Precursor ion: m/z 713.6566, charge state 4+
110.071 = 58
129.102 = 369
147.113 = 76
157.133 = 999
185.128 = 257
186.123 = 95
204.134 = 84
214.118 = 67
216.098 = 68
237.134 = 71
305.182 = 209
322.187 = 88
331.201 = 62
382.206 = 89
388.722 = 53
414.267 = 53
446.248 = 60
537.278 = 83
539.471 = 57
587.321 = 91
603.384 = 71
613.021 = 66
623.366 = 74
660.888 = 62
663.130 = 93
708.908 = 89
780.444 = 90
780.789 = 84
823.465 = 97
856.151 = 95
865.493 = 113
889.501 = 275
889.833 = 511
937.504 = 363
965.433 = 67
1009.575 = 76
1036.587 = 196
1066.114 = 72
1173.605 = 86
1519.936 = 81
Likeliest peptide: ALTGGIAHLFKQNKVVHVNGYGKITGK via the M+1 peak
Reliability: 85%
Formula: C130H212N38O34
Monoisotopic mass: 2849.6028 Da
Intensity explained: 75%
Backbone bonds with an ion: 9 of 26
Organism: Homo sapiens
Observed mass: 2850.597 Da (M+1 peak)
Annotation: 110.07: Imm-H, 129.10: y1-H2O, 147.11: y1, 157.13: a2, 185.13: b2, 186.12: y2-H2O, 204.13: y2, 214.12: int VN, 216.10: int TGG, 237.13: int VH, 305.18: y3, 322.19: int IAH, 382.21: b5-H2O, 587.32: y11++, 603.38: y6, 708.91: precursor-H2O++++, 823.47: y8, 889.50: y25+++, 889.83: y25+++ M+1, 937.50: y9, 1036.59: y10

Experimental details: Source organism: Homo sapiens. The proteins were cleaved with trypsin. Fragmentation technique: HCD.